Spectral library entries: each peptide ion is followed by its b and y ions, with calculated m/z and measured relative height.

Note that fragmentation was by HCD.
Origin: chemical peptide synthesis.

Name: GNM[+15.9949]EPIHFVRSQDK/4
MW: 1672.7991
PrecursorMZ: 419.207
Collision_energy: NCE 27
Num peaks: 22
147.113 382 y1+
172.072 238 b2+
239.119 35 y4++
262.140 51 y2+
319.107 55 b3+
339.514 213 y8+++
366.704 138 y6++
377.209 70 y9+++
390.198 214 y3+
409.560 855 y10+++
440.238 905 y7++
448.150 32 b4+
477.230 120 y4+
501.586 260 y12+++
508.767 999 y8++
565.309 240 y9++
613.836 908 y10++
633.331 23 y5+
678.357 64 y11++
732.400 63 y6+
879.468 124 y7+
1016.527 29 y8+

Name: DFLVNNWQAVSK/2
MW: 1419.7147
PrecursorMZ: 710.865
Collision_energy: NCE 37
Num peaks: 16
147.113 77 y1+
234.145 329 y2+
263.103 999 b2+
333.213 89 y3+
376.187 214 b3+
404.250 193 y4+
475.255 12 b4+
532.309 92 y5+
589.298 3 b5+
703.341 3 b6+
718.388 65 y6+
832.431 44 y7+
889.420 2 b7+
946.474 104 y8+
1045.542 52 y9+
1158.627 10 y10+

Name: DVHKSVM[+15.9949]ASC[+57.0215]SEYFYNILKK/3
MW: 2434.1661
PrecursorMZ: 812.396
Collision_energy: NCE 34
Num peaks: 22
147.113 999 y1+
215.103 105 b2+
275.208 516 y2+
352.162 674 b3+
388.292 407 y3+
407.200 95 b7++
442.718 78 b8++
480.257 313 b4+
486.234 168 b9++
501.376 179 y4+
567.289 126 b5+
615.419 245 y5+
666.357 105 b6+
674.287 94 b12++
755.819 177 b13++
778.482 706 y6+
813.392 213 b7+
884.429 140 b8+
925.551 607 y7+
1088.614 495 y8+
1217.656 228 y9+
1304.688 243 y10+

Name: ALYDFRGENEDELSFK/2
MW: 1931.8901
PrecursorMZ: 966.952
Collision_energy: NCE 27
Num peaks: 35
147.113 251 y1+
185.128 76 b2+
294.181 384 y2+
348.192 19 b3+
381.213 439 y3+
463.219 38 b4+
494.297 206 y4+
598.273 18 b10++
610.287 11 b5+
623.340 315 y5+
655.786 48 b11++
720.307 169 b12++
735.847 999 y12++
738.367 75 y6+
766.388 98 b6+
776.849 34 b13++
793.360 52 y13++
820.365 80 b14++
867.409 21 y7+
874.892 131 y14++
931.434 32 y15++
952.452 116 b8+
981.452 67 y8+
1066.495 31 b9+
1167.516 86 y10+
1195.538 101 b10+
1310.565 311 b11+
1323.618 11 y11+
1439.607 260 b12+
1470.686 24 y12+
1552.691 207 b13+
1585.713 21 y13+
1639.724 177 b14+
1748.776 22 y14+
1786.792 119 b15+

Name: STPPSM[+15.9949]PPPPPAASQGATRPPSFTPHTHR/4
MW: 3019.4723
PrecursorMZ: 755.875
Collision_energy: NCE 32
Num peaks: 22
175.119 174 y1+
324.172 50 y5++
588.799 50 y10++
617.260 158 b6+
647.337 149 y5+
672.677 64 y19+++
705.028 234 y20+++
717.373 58 y12++
737.379 356 y21+++
752.892 114 y13++
769.730 366 y22+++
781.403 999 y14++
802.081 344 y23+++
845.432 368 y15++
888.948 573 y16++
924.467 453 y17++
944.805 75 y27+++
959.985 252 y18++
1008.512 798 y19++
1057.038 346 y20++
1105.564 216 y21++
1176.591 61 y10+

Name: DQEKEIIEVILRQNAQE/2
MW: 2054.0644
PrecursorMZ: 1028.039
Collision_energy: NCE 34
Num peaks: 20
148.060 70 y1+
244.093 999 b2+
276.119 88 y2+
373.135 636 b3+
501.230 179 b4+
630.273 963 b5+
743.357 515 b6+
745.359 415 y6+
841.975 80 y14++
856.441 156 b7+
858.443 455 y7+
890.484 92 b15++
954.513 90 b16++
971.527 572 y8+
1070.595 557 y9+
1084.552 95 b9+
1199.638 902 y10+
1312.722 857 y11+
1425.806 391 y12+
1554.849 144 y13+

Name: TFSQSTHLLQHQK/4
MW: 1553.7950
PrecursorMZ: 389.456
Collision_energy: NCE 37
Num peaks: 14
147.113 456 y1+
249.123 207 b2+
275.171 429 y2+
412.230 999 y3+
452.262 369 y7++
502.785 83 y8++
508.264 89 b9++
540.289 259 y4+
546.301 112 y9++
653.373 711 y5+
653.847 69 y11++
766.457 501 y6+
903.516 136 y7+
1004.564 35 y8+

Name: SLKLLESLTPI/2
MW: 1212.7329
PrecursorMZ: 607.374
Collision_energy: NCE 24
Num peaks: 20
132.102 2 y1+
201.123 7 b2+
229.155 999 y2+
329.218 6 b3+
330.202 92 y3+
442.302 14 b4+
442.776 4 b8++
443.286 4 y4+
493.300 31 b9++
530.318 11 y5+
541.826 10 b10++
555.386 35 b5+
659.361 13 y6+
684.429 60 b6+
771.461 18 b7+
772.445 8 y7+
884.545 75 b8+
885.529 27 y8+
985.593 540 b9+
1013.624 13 y9+

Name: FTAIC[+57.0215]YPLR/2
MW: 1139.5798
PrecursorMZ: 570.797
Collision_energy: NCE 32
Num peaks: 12
175.119 154 y1+
249.123 185 b2+
288.203 20 y2+
320.160 127 b3+
354.679 23 y5++
385.256 332 y3+
433.245 45 b4+
548.319 504 y4+
708.350 999 y5+
821.434 285 y6+
892.471 704 y7+
993.519 168 y8+

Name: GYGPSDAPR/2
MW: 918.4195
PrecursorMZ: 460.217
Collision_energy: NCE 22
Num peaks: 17
175.119 7 y1+
221.092 226 b2+
272.172 50 y2+
273.138 8 y5++
278.114 121 b3+
321.664 528 y6++
343.209 74 y3+
350.175 999 y7++
375.166 7 b4+
431.706 59 y8++
458.236 67 y4+
462.198 7 b5+
545.268 129 y5+
577.225 9 b6+
642.321 213 y6+
648.262 9 b7+
699.342 684 y7+

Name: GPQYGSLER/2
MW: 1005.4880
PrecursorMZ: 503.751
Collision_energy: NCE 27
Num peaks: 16
155.081 247 b2+
175.119 68 y1+
281.153 6 y5++
283.140 226 b3+
304.162 49 y2+
362.685 6 y6++
417.246 61 y3+
426.714 39 y7++
446.203 107 b4+
475.241 305 y8++
503.225 15 b5+
561.299 849 y5+
590.257 6 b6+
724.362 999 y6+
832.384 5 b8+
852.421 420 y7+

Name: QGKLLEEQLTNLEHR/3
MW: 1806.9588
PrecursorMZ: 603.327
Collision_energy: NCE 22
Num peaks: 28
175.119 308 y1+
186.087 36 b2+
312.178 351 y2+
334.677 106 y5++
385.201 449 y6++
427.266 94 b4+
441.220 321 y3+
441.743 239 y7++
463.751 342 b8++
505.773 149 y8++
520.293 338 b9++
554.305 253 y4+
570.294 254 y9++
570.817 268 b10++
627.838 93 b11++
634.815 247 y10++
668.347 718 y5+
684.380 171 b12++
691.357 321 y11++
747.899 393 y12++
748.901 94 b13++
769.395 999 y6+
798.436 137 b7+
811.947 132 y13++
817.431 198 b14++
840.457 176 y14++
882.479 376 y7+
926.494 186 b8+

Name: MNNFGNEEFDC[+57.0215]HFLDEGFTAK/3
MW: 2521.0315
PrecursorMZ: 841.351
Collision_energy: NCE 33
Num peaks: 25
147.113 374 y1+
218.150 429 y2+
246.091 999 b2+
319.198 553 y3+
360.134 598 b3+
466.266 109 y4+
507.202 68 b4+
523.287 329 y5+
582.788 115 y10++
652.330 452 y6+
662.803 266 y11++
720.317 187 y12++
767.357 365 y7+
793.851 192 y13++
858.372 158 y14++
880.441 442 y8+
922.893 150 y15++
979.915 176 y16++
1008.426 552 y17++
1027.510 547 y9+
1081.960 106 y18++
1164.568 183 y10+
1324.599 177 y11+
1439.626 131 y12+
1586.694 112 y13+

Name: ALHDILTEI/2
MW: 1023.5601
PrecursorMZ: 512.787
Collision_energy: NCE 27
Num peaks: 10
132.102 999 y1+
261.145 116 y2+
322.187 95 b3+
362.192 102 y3+
382.719 106 b7++
437.214 311 b4+
550.298 778 b5+
663.382 788 b6+
764.430 460 b7+
893.473 534 b8+